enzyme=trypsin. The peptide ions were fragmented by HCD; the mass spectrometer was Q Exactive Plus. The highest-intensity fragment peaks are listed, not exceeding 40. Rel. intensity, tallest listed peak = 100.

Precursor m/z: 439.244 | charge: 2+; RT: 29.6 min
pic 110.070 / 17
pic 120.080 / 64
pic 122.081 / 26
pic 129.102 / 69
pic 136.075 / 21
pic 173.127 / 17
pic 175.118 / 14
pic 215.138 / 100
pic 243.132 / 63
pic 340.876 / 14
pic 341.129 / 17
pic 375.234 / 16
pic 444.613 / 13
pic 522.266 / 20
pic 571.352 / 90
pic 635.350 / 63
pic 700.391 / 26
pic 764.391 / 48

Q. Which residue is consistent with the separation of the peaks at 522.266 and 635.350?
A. Subtraction gives 113.084, which matches the residue mass of leucine or isoleucine (L/I) (113.084).

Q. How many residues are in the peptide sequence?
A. 7 amino acid residues.

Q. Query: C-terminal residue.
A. R, arginine.

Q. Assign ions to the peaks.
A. 175.118 = y1 +R; 375.234 = y3 +LS; 522.266 = y4 +M(+15.99); 635.350 = y5 +L; 764.391 = y6 +E; 243.132 = b2 +LE; 571.352 = y5-CH4SO; 700.391 = y6-CH4SO; 215.138 = a2

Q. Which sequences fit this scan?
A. LELM(+15.99)LSR - 99%

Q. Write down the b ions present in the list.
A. b2.

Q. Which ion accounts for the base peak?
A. The ion observed at m/z 215.138 is a2. It represents the first 2 residues (LE), charge 1+, minus CO.

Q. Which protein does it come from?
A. Phosphate transport regulator (VC_2441, Q9KPD1), residues 221 to 227.